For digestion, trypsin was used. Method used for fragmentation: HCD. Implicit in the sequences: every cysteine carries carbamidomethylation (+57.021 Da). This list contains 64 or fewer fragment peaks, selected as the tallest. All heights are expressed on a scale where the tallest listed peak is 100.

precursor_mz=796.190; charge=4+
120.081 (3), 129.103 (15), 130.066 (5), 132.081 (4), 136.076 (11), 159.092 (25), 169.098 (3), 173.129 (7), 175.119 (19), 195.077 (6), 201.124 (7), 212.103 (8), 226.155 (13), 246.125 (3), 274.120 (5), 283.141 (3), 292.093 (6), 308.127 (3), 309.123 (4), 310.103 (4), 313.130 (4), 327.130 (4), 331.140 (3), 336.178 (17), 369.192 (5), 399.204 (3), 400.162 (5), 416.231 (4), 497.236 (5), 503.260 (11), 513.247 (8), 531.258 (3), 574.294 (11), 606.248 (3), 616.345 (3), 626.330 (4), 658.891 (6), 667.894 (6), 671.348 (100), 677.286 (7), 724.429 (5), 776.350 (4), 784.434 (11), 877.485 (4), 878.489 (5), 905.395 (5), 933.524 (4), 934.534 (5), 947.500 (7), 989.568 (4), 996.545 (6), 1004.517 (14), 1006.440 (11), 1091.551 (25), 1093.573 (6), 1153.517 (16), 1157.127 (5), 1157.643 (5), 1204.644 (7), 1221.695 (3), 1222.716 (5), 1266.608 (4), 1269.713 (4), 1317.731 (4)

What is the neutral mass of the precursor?
Using (m/z − 1.00728) × 4, the mass is 3180.731 Da.

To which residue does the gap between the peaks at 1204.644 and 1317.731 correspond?
The match is leucine or isoleucine (L/I): gap 113.087, residue mass 113.084.

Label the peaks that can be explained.
175.119: y1
503.260: y4
574.294: y5
671.348: y6
336.178: y6^2+
784.434: y7
947.500: y8
1004.517: y9
1091.551: y10
1204.644: y11
1317.731: y12
1157.127: y20^2+
1269.713: y22^2+
201.124: b2
531.258: b5
989.568: b17^2+
369.192: b3-H2O
513.247: b5-H2O
626.330: b6-H2O
173.129: a2
169.098: int. PA
226.155: int. PK
246.125: int. SW-CO
274.120: int. SW
283.141: int. PAN
308.127: int. SGY
313.130: int. WSG-H2O
331.140: int. WSG
416.231: int. TWK
497.236: int. PANVD
136.076: imm. Y
159.092: imm. W

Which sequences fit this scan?
LSWSGIPKPVRPMTWKLLSGYLPANVDR (0.99)

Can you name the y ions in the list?
y1, y4, y5, y6, y7, y8, y9, y10, y11, y12, y20 and y22.